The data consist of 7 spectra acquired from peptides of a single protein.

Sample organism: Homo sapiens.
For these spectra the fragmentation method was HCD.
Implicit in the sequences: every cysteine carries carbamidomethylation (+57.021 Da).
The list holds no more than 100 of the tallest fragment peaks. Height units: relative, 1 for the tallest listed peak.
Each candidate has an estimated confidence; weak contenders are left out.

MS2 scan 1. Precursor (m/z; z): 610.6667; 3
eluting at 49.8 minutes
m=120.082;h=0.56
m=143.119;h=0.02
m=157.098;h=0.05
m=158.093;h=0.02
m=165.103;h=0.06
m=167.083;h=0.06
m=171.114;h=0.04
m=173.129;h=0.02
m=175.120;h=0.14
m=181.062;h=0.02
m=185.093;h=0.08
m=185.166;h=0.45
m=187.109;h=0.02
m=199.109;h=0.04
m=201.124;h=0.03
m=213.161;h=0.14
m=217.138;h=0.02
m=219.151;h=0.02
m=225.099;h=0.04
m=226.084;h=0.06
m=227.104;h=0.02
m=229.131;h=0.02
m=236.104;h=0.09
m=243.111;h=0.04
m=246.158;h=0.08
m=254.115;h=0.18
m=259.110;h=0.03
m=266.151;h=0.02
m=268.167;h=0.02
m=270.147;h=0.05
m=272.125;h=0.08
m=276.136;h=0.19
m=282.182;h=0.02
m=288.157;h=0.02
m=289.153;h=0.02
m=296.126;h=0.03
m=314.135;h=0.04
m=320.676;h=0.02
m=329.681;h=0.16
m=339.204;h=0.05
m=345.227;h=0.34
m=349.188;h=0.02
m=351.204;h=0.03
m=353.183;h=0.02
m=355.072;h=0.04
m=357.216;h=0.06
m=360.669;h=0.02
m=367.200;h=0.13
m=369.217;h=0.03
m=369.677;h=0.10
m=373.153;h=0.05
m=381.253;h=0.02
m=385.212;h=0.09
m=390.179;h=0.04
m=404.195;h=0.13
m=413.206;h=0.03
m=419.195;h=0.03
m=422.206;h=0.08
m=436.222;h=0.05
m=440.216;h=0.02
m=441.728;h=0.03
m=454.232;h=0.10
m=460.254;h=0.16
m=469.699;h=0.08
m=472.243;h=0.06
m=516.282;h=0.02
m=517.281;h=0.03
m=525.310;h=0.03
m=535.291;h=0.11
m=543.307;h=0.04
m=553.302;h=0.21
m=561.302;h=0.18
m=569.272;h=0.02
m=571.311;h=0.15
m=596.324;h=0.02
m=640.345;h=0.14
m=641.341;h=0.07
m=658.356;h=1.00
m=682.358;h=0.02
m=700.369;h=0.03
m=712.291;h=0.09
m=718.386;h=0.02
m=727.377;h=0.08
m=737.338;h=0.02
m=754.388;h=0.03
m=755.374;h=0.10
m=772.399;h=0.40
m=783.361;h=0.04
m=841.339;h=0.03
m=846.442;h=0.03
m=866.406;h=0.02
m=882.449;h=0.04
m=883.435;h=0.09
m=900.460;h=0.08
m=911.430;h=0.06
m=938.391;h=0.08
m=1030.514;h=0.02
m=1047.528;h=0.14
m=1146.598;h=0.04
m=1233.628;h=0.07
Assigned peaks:
| m/z | ion |
|---|---|
| 120.082 | imm F |
| 143.119 | VA-CO internal |
| 157.098 | PS-CO internal |
| 158.093 | y1-NH3 |
| 167.083 | PS-H2O internal |
| 171.114 | VA internal |
| 173.129 | SL-CO internal |
| 175.120 | y1 |
| 185.093 | PS internal |
| 185.166 | a2 |
| 187.109 | SV internal |
| 199.109 | PT internal |
| 201.124 | SL internal |
| 213.161 | b2 |
| 229.131 | y2-NH3 |
| 243.111 | QN internal |
| 246.158 | y2 |
| 254.115 | PSS-H2O internal |
| 270.147 | SSL-H2O internal |
| 272.125 | PSS internal |
| 276.136 | FQ internal |
| 288.157 | SSL internal |
| 296.126 | PTD-H2O internal |
| 314.135 | PTD internal |
| 320.676 | y6-H2O^2 |
| 329.681 | y6^2 |
| 345.227 | y3 |
| 385.212 | LPSS internal |
| 390.179 | FQN internal |
| 413.206 | PTDV internal |
| 441.728 | y8-H2O^2 |
| 460.254 | y4 |
| 472.243 | PSSLS internal |
| 561.302 | y5 |
| 571.311 | PSSLSV internal |
| 640.345 | y6-H2O |
| 658.356 | y6 |
| 754.388 | y7-H2O |
| 755.374 | y7-NH3 |
| 772.399 | y7 |
| 882.449 | y8-H2O |
| 883.435 | y8-NH3 |
| 900.460 | y8 |
| 1047.528 | y9 |
| 1146.598 | y10 |
| 1233.628 | y11 |
What it could be:
  VLPSSLSVFQNPTDVAR (high)

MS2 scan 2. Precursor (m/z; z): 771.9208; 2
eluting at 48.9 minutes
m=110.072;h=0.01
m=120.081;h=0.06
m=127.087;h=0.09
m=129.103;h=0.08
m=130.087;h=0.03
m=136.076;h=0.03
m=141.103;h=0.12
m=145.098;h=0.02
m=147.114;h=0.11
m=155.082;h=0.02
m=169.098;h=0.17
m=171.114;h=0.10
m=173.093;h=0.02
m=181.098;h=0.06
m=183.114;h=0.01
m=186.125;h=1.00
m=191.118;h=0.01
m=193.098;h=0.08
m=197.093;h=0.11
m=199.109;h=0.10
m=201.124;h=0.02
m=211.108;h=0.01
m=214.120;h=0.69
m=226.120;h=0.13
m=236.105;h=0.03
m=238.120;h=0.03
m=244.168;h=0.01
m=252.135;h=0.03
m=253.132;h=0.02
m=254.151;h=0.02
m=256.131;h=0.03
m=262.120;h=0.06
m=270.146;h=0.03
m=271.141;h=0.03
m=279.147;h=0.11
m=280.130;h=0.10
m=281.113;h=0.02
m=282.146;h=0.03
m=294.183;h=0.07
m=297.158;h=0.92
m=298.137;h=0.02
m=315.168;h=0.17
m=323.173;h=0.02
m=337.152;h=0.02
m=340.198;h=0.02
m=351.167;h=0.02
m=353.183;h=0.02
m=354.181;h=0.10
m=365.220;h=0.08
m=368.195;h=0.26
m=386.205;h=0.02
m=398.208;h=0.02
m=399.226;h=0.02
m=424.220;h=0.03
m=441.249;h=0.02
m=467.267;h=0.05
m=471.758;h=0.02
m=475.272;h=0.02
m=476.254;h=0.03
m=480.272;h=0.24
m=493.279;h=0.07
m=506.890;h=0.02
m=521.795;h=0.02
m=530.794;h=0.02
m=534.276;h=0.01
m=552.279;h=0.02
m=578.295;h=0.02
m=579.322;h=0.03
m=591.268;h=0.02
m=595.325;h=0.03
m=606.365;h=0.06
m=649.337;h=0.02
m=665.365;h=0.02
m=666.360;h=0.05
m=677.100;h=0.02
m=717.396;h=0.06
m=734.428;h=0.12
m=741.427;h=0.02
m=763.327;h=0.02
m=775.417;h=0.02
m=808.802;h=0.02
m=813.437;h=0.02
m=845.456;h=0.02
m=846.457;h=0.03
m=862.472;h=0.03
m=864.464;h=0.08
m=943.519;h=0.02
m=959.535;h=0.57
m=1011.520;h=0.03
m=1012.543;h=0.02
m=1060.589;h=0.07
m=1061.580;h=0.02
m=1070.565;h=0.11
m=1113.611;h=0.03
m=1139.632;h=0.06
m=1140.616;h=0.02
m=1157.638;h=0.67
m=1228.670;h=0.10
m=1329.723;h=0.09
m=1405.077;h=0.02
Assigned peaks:
| m/z | ion |
|---|---|
| 120.081 | imm F |
| 129.103 | y1-H2O |
| 130.087 | y1-NH3 |
| 141.103 | AP-CO internal |
| 145.098 | TA-CO internal |
| 147.114 | y1 |
| 155.082 | TA-H2O internal |
| 169.098 | AP internal |
| 171.114 | PT-CO internal |
| 173.093 | TA internal |
| 181.098 | PT-H2O internal |
| 183.114 | VT-H2O internal |
| 186.125 | a2 |
| 197.093 | b2-NH3 |
| 199.109 | PT internal |
| 201.124 | VT internal |
| 214.120 | b2 |
| 226.120 | PQ internal |
| 252.135 | TAP-H2O internal |
| 270.146 | TAP internal |
| 294.183 | y2 |
| 297.158 | b3-H2O |
| 315.168 | b3 |
| 354.181 | PQQ internal |
| 365.220 | y3 |
| 368.195 | b4-H2O |
| 386.205 | b4 |
| 424.220 | PTPQ internal |
| 441.249 | QLQA internal |
| 467.267 | PQQL internal |
| 471.758 | y8-NH3^2 |
| 475.272 | y4-H2O |
| 476.254 | y4-NH3 |
| 480.272 | y8^2 |
| 493.279 | y4 |
| 521.795 | y9-H2O^2 |
| 530.794 | y9^2 |
| 552.279 | PTPQQ internal |
| 579.322 | y10^2 |
| 595.325 | PQQLQ internal |
| 606.365 | y5 |
| 665.365 | y12^2 |
| 666.360 | PQQLQA internal |
| 717.396 | y6-NH3 |
| 734.428 | y6 |
| 845.456 | y7-NH3 |
| 959.535 | y8 |
| 1060.589 | y9 |
| 1139.632 | y10-H2O |
| 1140.616 | y10-NH3 |
| 1157.638 | y10 |
| 1228.670 | y11 |
| 1329.723 | y12 |
What it could be:
  NVTAPTPQQLQAFK (high)

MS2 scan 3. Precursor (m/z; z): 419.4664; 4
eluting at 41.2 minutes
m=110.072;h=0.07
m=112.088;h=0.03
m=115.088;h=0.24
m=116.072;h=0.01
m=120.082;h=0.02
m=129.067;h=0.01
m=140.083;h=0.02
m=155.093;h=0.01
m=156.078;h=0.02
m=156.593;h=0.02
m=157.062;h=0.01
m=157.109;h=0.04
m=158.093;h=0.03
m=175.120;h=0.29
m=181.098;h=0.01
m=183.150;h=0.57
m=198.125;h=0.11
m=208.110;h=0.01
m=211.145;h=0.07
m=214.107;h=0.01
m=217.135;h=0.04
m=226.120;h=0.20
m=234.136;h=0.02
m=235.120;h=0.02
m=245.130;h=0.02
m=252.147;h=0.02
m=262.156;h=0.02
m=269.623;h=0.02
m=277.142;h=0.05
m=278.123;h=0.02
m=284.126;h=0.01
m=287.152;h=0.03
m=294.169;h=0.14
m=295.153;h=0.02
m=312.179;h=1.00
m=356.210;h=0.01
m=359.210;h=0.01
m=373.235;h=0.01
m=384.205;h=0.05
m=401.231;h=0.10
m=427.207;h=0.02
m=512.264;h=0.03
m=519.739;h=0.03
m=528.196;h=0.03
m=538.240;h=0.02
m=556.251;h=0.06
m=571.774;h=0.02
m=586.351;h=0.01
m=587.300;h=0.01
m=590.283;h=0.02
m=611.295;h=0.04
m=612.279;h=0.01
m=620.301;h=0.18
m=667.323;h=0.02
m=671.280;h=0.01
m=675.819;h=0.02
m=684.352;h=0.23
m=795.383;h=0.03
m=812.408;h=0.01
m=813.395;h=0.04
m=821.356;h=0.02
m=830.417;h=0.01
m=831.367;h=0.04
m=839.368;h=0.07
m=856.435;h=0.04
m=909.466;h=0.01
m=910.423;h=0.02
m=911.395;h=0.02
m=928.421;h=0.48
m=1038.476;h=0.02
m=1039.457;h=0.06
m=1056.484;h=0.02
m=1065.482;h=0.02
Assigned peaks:
| m/z | ion |
|---|---|
| 110.072 | imm H |
| 112.088 | imm R-NH3 |
| 120.082 | imm F |
| 156.593 | y2^2 |
| 157.109 | y1-H2O |
| 158.093 | y1-NH3 |
| 175.120 | y1 |
| 183.150 | a2 |
| 198.125 | PQ-CO internal |
| 211.145 | b2 |
| 214.107 | y3^2 |
| 217.135 | PF-CO internal |
| 226.120 | PQ internal |
| 245.130 | PF internal |
| 269.623 | y4-H2O^2 |
| 284.126 | PAD internal |
| 294.169 | y2-H2O |
| 295.153 | y2-NH3 |
| 312.179 | y2 |
| 401.231 | PFR internal |
| 427.207 | y3 |
| 528.196 | PADED internal |
| 538.240 | y4-H2O |
| 556.251 | y4 |
| 571.774 | y9^2 |
| 611.295 | y10-H2O^2 |
| 620.301 | y10^2 |
| 671.280 | y5 |
| 675.819 | y11-NH3^2 |
| 684.352 | PFRPAD internal |
| 821.356 | y7-H2O |
| 839.368 | y7 |
What it could be:
  PIPQPFRPADEDHR (high)

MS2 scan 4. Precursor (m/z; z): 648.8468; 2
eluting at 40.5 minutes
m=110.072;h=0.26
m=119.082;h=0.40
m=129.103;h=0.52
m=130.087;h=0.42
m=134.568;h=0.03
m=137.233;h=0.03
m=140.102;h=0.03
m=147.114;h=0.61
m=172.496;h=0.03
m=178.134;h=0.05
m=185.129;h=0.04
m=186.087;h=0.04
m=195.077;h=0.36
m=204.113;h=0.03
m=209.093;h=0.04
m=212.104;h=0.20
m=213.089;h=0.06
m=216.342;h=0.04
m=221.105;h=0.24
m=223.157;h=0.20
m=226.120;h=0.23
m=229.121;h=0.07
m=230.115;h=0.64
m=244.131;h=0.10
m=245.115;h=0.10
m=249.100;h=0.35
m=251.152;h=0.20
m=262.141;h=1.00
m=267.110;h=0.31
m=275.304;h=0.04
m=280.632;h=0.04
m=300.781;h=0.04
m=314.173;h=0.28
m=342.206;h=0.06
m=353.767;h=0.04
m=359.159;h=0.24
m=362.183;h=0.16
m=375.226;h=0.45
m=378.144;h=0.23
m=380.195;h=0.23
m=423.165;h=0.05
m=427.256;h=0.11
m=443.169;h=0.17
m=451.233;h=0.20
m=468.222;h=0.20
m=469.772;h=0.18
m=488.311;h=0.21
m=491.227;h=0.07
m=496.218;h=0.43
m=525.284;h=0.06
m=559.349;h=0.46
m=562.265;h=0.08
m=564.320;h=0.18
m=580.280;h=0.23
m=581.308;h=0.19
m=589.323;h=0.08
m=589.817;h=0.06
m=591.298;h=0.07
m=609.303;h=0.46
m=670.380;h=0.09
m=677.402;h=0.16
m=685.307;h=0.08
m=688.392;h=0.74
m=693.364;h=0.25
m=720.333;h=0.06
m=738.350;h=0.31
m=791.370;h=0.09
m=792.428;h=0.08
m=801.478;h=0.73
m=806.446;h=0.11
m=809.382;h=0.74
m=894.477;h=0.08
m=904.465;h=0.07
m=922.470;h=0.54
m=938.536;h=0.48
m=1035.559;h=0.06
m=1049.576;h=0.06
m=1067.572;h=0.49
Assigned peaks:
| m/z | ion |
|---|---|
| 110.072 | imm H |
| 129.103 | y1-H2O |
| 130.087 | y1-NH3 |
| 147.114 | y1 |
| 185.129 | AL internal |
| 212.104 | b2-H2O |
| 213.089 | b2-NH3 |
| 223.157 | HI-CO internal |
| 229.121 | LD internal |
| 230.115 | b2 |
| 244.131 | y2-H2O |
| 245.115 | y2-NH3 |
| 249.100 | EH-H2O internal |
| 251.152 | HI internal |
| 262.141 | y2 |
| 267.110 | EH internal |
| 314.173 | IEA internal |
| 342.206 | LLD internal |
| 359.159 | b3 |
| 362.183 | EHI-H2O internal |
| 375.226 | y3 |
| 380.195 | EHI internal |
| 427.256 | IEAL internal |
| 451.233 | HIEA internal |
| 468.222 | a4 |
| 469.772 | y8^2 |
| 488.311 | y4 |
| 496.218 | b4 |
| 525.284 | y9-H2O^2 |
| 559.349 | y5 |
| 581.308 | a5 |
| 589.323 | y10-H2O^2 |
| 591.298 | b5-H2O |
| 609.303 | b5 |
| 670.380 | y6-H2O |
| 688.392 | y6 |
| 720.333 | b6-H2O |
| 738.350 | b6 |
| 791.370 | b7-H2O |
| 801.478 | y7 |
| 809.382 | b7 |
| 894.477 | a8 |
| 904.465 | b8-H2O |
| 922.470 | b8 |
| 938.536 | y8 |
| 1035.559 | b9 |
| 1049.576 | y9-H2O |
| 1067.572 | y9 |
What it could be:
  TQEHIEALLDK (high)

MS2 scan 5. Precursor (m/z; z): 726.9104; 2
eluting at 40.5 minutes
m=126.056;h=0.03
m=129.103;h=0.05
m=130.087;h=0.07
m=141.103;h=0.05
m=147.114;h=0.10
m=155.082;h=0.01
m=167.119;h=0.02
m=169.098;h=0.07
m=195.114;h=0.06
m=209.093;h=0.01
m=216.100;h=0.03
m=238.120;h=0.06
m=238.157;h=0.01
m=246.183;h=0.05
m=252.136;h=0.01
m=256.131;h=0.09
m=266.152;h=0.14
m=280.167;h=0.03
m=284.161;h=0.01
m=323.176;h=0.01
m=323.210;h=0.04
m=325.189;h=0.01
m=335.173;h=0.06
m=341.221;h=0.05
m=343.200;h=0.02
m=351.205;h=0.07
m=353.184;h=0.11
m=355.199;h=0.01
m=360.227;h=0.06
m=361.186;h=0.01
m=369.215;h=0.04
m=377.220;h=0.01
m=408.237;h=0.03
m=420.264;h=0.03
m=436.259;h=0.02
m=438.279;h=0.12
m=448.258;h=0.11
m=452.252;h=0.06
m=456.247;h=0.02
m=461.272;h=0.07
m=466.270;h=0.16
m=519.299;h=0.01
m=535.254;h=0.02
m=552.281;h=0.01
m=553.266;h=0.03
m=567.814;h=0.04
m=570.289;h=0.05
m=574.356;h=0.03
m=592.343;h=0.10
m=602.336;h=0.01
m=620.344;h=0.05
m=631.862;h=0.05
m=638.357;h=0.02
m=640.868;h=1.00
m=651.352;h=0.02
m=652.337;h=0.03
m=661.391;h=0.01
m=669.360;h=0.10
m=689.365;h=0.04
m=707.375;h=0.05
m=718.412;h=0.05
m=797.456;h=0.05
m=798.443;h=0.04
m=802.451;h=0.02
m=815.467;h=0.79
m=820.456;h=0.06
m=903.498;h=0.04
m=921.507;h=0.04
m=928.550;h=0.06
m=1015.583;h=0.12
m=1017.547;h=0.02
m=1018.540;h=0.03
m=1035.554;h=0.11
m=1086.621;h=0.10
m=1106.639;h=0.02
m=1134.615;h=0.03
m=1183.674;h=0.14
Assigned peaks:
| m/z | ion |
|---|---|
| 129.103 | y1-H2O |
| 130.087 | y1-NH3 |
| 141.103 | PA-CO internal |
| 147.114 | y1 |
| 155.082 | b2-H2O |
| 167.119 | PP-CO internal |
| 169.098 | PA internal |
| 195.114 | PP internal |
| 216.100 | TN internal |
| 238.120 | PAS-H2O internal |
| 246.183 | y2 |
| 252.136 | b3-H2O |
| 256.131 | PAS internal |
| 266.152 | PPA internal |
| 343.200 | y3-NH3 |
| 353.184 | PPAS internal |
| 355.199 | SLPG internal |
| 360.227 | y3 |
| 369.215 | PASL internal |
| 408.237 | y8^2 |
| 456.247 | PGSLT internal |
| 461.272 | y4 |
| 466.270 | PPASL internal |
| 570.289 | PGSLTN internal |
| 574.356 | y5 |
| 592.343 | y12^2 |
| 620.344 | b7-H2O |
| 631.862 | y13-H2O^2 |
| 638.357 | b7 |
| 640.868 | y13^2 |
| 661.391 | y6 |
| 718.412 | y7 |
| 797.456 | y8-H2O |
| 798.443 | y8-NH3 |
| 815.467 | y8 |
| 928.550 | y9 |
| 1015.583 | y10 |
| 1086.621 | y11 |
| 1183.674 | y12 |
What it could be:
  ATPPASLPGSLTNVK (high)

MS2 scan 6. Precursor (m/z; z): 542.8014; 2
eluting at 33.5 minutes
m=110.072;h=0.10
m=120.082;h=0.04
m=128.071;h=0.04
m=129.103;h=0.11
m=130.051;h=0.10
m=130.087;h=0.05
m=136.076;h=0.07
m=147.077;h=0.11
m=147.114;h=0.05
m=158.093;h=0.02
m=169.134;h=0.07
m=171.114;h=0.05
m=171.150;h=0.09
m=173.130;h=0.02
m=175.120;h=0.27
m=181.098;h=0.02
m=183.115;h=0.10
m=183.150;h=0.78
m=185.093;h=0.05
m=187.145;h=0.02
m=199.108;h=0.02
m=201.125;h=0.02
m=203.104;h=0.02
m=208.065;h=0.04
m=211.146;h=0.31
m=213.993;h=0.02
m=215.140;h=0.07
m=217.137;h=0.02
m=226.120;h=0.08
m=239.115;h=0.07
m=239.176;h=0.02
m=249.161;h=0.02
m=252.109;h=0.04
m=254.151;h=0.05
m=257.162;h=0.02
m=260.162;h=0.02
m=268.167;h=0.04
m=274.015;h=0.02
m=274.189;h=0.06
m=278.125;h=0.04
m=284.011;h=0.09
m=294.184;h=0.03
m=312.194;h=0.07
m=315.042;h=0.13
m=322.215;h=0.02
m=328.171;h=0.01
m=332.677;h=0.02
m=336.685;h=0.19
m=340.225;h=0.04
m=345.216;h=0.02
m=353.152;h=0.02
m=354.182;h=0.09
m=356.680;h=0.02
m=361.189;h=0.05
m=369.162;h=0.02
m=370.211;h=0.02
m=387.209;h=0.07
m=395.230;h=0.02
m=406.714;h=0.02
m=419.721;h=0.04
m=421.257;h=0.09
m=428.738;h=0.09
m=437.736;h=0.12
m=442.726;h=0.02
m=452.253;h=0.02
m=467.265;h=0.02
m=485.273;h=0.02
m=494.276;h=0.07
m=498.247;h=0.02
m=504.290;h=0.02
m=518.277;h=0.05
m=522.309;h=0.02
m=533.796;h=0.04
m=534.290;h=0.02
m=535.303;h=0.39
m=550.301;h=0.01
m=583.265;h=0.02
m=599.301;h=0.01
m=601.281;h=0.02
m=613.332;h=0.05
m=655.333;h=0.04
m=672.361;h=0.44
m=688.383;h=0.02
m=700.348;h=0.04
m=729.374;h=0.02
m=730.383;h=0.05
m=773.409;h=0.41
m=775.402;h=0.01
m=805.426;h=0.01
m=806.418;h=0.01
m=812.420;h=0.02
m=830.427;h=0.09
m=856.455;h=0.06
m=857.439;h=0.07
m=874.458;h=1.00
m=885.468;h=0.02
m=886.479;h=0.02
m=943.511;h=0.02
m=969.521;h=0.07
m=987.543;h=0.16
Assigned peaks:
| m/z | ion |
|---|---|
| 110.072 | imm H |
| 120.082 | imm F |
| 158.093 | y1-NH3 |
| 175.120 | y1 |
| 183.150 | a2 |
| 185.093 | TT-H2O internal |
| 187.145 | LT-CO internal |
| 203.104 | TT internal |
| 211.146 | b2 |
| 215.140 | LT internal |
| 239.115 | TH internal |
| 252.109 | HN internal |
| 257.162 | y2-NH3 |
| 274.189 | y2 |
| 294.184 | b3-H2O |
| 312.194 | b3 |
| 328.171 | y5-NH3^2 |
| 332.677 | b6^2 |
| 336.685 | y5^2 |
| 361.189 | NFV internal |
| 387.209 | y6^2 |
| 395.230 | b4-H2O |
| 421.257 | y3 |
| 437.736 | y7^2 |
| 485.273 | y8-H2O^2 |
| 494.276 | y8^2 |
| 498.247 | HNFV internal |
| 518.277 | y4-NH3 |
| 522.309 | a5 |
| 533.796 | prec-H2O^2 |
| 534.290 | prec-NH3^2 |
| 535.303 | y4 |
| 550.301 | b5 |
| 655.333 | y5-NH3 |
| 672.361 | y5 |
| 773.409 | y6 |
| 856.455 | y7-H2O |
| 857.439 | y7-NH3 |
| 874.458 | y7 |
| 987.543 | y8 |
What it could be:
  PLTTHNFVR (high)

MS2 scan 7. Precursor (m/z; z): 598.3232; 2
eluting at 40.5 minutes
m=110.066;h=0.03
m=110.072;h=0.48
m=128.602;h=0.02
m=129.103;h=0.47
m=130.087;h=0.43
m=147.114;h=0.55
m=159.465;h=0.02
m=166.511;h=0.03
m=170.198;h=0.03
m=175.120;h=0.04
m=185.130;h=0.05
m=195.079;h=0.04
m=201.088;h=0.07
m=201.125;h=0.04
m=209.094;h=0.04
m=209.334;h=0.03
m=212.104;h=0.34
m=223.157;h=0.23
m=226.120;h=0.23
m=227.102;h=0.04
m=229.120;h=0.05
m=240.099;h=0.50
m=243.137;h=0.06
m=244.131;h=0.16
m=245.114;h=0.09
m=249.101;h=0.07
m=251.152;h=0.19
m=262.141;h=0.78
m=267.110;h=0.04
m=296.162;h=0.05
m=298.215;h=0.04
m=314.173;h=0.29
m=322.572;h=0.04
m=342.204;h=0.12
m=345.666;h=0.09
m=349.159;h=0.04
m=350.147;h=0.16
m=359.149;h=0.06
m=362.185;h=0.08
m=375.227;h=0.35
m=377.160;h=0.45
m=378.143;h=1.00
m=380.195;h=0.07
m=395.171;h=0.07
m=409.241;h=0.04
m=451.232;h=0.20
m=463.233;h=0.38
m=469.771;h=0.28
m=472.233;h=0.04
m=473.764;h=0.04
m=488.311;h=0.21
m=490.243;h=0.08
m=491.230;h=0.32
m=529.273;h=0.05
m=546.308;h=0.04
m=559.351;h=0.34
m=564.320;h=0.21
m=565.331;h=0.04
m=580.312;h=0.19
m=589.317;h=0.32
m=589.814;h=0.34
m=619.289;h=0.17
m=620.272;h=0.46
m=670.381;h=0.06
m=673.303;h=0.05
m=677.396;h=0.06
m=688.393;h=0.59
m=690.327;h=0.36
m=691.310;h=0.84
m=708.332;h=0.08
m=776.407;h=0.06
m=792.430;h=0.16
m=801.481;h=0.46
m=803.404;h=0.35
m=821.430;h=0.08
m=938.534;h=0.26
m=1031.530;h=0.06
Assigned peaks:
| m/z | ion |
|---|---|
| 110.072 | imm H |
| 129.103 | y1-H2O |
| 130.087 | y1-NH3 |
| 147.114 | y1 |
| 185.130 | AL internal |
| 201.088 | EA internal |
| 201.125 | LD-CO internal |
| 223.157 | HI-CO internal |
| 229.120 | LD internal |
| 240.099 | b2-H2O |
| 243.137 | IE internal |
| 244.131 | y2-H2O |
| 245.114 | y2-NH3 |
| 249.101 | EH-H2O internal |
| 251.152 | HI internal |
| 262.141 | y2 |
| 267.110 | EH internal |
| 296.162 | IEA-H2O internal |
| 298.215 | ALL internal |
| 314.173 | IEA internal |
| 342.204 | LLD internal |
| 345.666 | b6-H2O^2 |
| 362.185 | EHI-H2O internal |
| 375.227 | y3 |
| 377.160 | b3-H2O |
| 378.143 | b3-NH3 |
| 380.195 | EHI internal |
| 395.171 | b3 |
| 451.232 | HIEA internal |
| 469.771 | y8^2 |
| 488.311 | y4 |
| 490.243 | b4-H2O |
| 491.230 | b4-NH3 |
| 559.351 | y5 |
| 589.317 | prec-H2O^2 |
| 589.814 | prec-NH3^2 |
| 619.289 | b5-H2O |
| 620.272 | b5-NH3 |
| 670.381 | y6-H2O |
| 688.393 | y6 |
| 690.327 | b6-H2O |
| 691.310 | b6-NH3 |
| 708.332 | b6 |
| 801.481 | y7 |
| 803.404 | b7-H2O |
| 821.430 | b7 |
| 938.534 | y8 |
| 1031.530 | b9-H2O |
What it could be:
  QEHIEALLDK (high)

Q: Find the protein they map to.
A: Serine/threonine-protein kinase B-raf (BRAF, P15056).

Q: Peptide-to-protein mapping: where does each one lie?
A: TQEHIEALLDK (57-67), QEHIEALLDK (58-67), VLPSSLSVFQNPTDVAR (130-146), PLTTHNFVR (231-239), PIPQPFRPADEDHR (341-354), ATPPASLPGSLTNVK (400-414), NVTAPTPQQLQAFK (486-499).

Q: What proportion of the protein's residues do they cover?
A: covered=80; length=766 residues; coverage=10%